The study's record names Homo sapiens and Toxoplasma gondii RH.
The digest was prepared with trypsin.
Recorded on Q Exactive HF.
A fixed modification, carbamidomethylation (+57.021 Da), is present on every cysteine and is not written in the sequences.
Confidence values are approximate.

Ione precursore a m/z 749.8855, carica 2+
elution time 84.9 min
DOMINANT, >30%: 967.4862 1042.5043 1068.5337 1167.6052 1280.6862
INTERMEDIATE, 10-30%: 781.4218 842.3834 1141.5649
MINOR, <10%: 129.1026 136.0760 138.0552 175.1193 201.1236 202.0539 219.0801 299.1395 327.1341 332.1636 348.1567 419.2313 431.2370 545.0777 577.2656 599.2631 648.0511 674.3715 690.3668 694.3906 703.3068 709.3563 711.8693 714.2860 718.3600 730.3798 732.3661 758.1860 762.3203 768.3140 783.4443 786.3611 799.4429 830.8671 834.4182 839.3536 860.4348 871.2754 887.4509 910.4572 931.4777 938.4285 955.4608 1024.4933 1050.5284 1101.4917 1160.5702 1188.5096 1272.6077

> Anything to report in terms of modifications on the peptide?
Yes. To be listed: oxidation on M2.

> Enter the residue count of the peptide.
Peptide length = 14 residues.

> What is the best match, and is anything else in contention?
AM[Oxidation]LVTGESYAALTR
ID confidence: 99%

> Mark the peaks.
136.0760 imm(Y)
175.1193 y1
201.1236 int. VT
219.0801 b2
332.1636 b3
419.2313 int. YAAL
431.2370 b4
694.3906 y6
781.4218 y7
910.4572 y8
967.4862 y9
1050.5284 y10-H2O
1068.5337 y10
1167.6052 y11
1280.6862 y12
Probable co-eluting peptide: YYTSASGDEMVSLKDYCTR, charge 3, m/z 749.33; its peaks: b2 327.1341, y4 599.2631, y5 714.2860, y6 842.3834, y8 1042.5043, y9 1141.5649, y10 1272.6077